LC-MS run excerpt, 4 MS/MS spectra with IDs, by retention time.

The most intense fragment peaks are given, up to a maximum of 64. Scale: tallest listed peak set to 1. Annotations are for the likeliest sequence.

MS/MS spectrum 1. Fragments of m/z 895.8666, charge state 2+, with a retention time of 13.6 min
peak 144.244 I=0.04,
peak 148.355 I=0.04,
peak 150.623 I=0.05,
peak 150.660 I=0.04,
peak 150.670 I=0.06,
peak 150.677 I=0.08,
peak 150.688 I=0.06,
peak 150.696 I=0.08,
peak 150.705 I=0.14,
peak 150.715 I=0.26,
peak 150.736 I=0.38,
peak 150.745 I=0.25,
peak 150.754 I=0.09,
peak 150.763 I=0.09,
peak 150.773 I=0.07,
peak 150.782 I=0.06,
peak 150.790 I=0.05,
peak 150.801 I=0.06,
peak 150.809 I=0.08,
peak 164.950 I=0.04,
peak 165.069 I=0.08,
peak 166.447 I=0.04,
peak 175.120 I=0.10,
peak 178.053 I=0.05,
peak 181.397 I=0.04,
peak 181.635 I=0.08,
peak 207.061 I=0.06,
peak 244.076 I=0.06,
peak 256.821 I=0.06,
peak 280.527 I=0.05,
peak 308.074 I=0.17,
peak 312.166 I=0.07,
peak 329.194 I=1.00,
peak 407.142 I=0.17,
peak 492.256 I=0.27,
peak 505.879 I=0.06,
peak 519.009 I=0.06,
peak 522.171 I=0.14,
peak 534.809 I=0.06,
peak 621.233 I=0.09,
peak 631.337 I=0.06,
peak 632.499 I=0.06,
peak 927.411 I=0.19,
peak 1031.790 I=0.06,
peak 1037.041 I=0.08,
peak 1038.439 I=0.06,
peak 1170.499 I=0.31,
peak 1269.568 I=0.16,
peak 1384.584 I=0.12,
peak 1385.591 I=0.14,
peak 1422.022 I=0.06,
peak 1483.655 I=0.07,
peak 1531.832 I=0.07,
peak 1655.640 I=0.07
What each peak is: y1 +R 175.120, y3 +PG 329.194, y4 +Y 492.256, y7 +C[Trioxidation]QR 927.411, y9 +NE 1170.499, y10 +V 1269.568, y11 +D 1384.584, y12 +V 1483.655, b2 +M[Oxidation]C[Carbamidomethyl] 308.074, b3 +V 407.142, b4 +D 522.171, b5 +V 621.233, y3-NH3 312.166, y5-NH3 631.337, y8-H2O 1038.439, b2-CH4SO 244.076, y11+i 1385.591
Call: M[Oxidation]C[Carbamidomethyl]VDVNEC[Trioxidation]QRYPGR
How sure: 0.85
Competing matches: none found

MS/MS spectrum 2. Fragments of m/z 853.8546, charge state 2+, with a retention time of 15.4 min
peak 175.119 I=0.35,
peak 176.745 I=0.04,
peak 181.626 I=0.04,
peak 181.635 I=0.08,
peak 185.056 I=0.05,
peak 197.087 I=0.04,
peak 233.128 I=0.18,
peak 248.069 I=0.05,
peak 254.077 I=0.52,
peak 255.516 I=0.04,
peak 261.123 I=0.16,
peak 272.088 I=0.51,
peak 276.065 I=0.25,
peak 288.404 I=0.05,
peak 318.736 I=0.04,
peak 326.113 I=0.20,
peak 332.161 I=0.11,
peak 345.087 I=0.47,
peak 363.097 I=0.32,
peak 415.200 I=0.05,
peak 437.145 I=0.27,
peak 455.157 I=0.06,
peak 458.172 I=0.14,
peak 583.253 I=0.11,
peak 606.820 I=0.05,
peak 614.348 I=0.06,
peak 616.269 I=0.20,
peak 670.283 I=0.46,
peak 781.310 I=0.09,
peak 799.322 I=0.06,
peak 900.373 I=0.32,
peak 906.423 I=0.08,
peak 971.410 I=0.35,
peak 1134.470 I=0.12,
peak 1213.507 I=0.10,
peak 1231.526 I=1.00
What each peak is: y1 +R 175.119, y2 +C[Trioxidation] 326.113, y3 +E 455.157, y4 +K 583.253, y5 +S 670.283, y6 +E 799.322, y7 +T 900.373, y8 +A 971.410, y9 +Y 1134.470, y10 +P 1231.526, y10²⁺ 616.269, b2 +DC[Carbamidomethyl] 276.065, b3 +S 363.097, y3-H2O 437.145, y6-H2O 781.310, y10-H2O 1213.507, b3-H2O 345.087, b4-H2O 458.172, a2 248.069, internal PY-CO 233.128, internal PY 261.123, internal PYA 332.161
Call: DC[Carbamidomethyl]SLPYATESKEC[Trioxidation]R
How sure: 0.90
Competing matches: none found

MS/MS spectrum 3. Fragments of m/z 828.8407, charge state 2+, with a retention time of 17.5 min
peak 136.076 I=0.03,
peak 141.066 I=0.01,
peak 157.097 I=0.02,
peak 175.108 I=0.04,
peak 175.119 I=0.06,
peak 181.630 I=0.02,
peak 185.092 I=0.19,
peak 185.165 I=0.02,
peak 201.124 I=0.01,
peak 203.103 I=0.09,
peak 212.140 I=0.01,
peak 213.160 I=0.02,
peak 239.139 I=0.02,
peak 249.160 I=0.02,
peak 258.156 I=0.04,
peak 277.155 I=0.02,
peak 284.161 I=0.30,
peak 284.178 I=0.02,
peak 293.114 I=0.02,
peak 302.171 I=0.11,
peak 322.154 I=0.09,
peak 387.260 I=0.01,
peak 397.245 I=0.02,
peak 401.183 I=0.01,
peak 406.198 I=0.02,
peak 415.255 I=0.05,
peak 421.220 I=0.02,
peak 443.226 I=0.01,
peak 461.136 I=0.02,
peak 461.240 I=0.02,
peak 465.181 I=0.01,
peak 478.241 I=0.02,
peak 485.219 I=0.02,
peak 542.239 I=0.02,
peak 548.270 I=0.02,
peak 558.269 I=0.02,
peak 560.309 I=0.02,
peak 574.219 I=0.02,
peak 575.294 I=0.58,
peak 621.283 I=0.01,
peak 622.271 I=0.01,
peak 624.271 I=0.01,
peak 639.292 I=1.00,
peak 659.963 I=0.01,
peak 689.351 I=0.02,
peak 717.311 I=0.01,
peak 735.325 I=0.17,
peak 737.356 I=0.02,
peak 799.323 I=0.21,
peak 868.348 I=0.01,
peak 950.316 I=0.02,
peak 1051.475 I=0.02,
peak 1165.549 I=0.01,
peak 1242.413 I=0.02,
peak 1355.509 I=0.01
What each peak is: y1 +R 175.119, y2 +M[Oxidation] 322.154, y3 +Y 485.219, y4 +G 542.239, y5 +P 639.292, y6 +C[Carbamidomethyl] 799.323, y7 +C[Trioxidation] 950.316, y9 +YE 1242.413, y10 +L 1355.509, b2 +TT 203.103, b3 +V 302.171, b4 +L 415.255, y2-CH4SO 258.156, y3-CH4SO 421.220, y4-CH4SO 478.241, y5-CH4SO 575.294, y5-NH3 622.271, y6-CH4SO 735.325, b2-H2O 185.092, b3-H2O 284.161, b4-H2O 397.245, b5-H2O 560.309, b6-H2O 689.351, a2 175.108, a4 387.260, internal VL-CO 185.165, internal TV 201.124, internal VL 213.160, internal LY-CO 249.160, internal LY 277.155, internal YE 293.114, internal LYE 406.198, internal PGYM[Oxidation] 465.181, immonium Y 136.076
Call: TTVLYEC[Trioxidation]C[Carbamidomethyl]PGYM[Oxidation]R
How sure: 0.90
Competing matches: none found

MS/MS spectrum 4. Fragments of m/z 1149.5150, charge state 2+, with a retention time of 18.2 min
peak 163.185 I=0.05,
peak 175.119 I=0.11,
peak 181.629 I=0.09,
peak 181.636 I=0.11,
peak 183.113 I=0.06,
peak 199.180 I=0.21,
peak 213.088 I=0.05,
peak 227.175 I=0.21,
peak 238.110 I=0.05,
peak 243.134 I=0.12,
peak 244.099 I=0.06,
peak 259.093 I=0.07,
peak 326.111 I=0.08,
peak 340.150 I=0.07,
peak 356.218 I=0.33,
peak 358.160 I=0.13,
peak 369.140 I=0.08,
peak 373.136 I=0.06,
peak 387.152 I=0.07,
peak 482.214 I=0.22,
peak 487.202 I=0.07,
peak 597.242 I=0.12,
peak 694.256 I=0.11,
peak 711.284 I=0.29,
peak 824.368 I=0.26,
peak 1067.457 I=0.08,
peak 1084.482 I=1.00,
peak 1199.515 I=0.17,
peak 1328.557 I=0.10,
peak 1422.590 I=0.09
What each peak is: y1 +R 175.119, y2 +C[Trioxidation] 326.111, y3 +R 482.214, y4 +D 597.242, y5 +N 711.284, y6 +L 824.368, y8 +PY 1084.482, y9 +D 1199.515, y10 +E 1328.557, b2 +II 227.175, b3 +E 356.218, y5-NH3 694.256, y8-NH3 1067.457, a2 199.180, internal DP 213.088, internal IE 243.134, internal EE 259.093, internal EVE-H2O 340.150, internal EVE 358.160, internal EEQ-H2O 369.140, internal QED 373.136, internal EEQ 387.152, internal EVEE 487.202
Call: IIEVEEEQEDPYLNDRC[Trioxidation]R
How sure: 0.90
Competing matches: none found

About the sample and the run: Derived from Homo sapiens. Proteins separated by SDS-PAGE (silver-stained, non-reduced complexes); gel bands excised and digested in-gel with trypsin; LC-MS/MS on Orbitrap Eclipse to identify proteins and disulfide-linked peptides. The digesting enzyme was trypsin. The spectra come from Orbitrap Eclipse, and fragmentation was by HCD.